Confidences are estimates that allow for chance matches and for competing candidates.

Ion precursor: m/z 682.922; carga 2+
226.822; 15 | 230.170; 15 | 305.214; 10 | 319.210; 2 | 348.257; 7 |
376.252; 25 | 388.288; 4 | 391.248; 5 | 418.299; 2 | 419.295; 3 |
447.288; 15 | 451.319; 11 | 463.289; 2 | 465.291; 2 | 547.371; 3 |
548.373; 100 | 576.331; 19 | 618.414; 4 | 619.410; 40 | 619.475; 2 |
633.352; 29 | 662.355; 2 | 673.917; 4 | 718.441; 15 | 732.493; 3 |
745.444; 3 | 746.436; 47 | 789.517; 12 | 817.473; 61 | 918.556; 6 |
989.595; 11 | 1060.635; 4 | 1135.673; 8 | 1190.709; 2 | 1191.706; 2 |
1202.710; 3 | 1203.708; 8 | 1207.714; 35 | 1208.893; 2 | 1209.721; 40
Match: (+304.21)-AAEGIAPK(+304.21)
ID confidence: secure, 99%
Molecular formula: C49[13C]14H107N11[15N]4O17
Theoretical neutral mass: 1363.8320 Da
Cleavages seen: 7 of 7
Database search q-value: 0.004
Precursor neutral mass: 1363.829 Da
Order not shown by the fragments: none
What each peak is:
mz,ion
451.319,y1 +K(+304.21)
548.373,y2 +P
619.410,y3 +A
732.493,y4 +I
789.517,y5 +G
918.556,y6 +E
989.595,y7 +A
376.252,b1 +(+304.21)-A
447.288,b2 +A
576.331,b3 +E
633.352,b4 +G
746.436,b5 +I
817.473,b6 +A
348.257,a1
419.295,a2
718.441,a5
673.917,parent-H2O^2+
305.214,intact tag

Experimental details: The protease used was trypsin. Run on Orbitrap Fusion Lumos.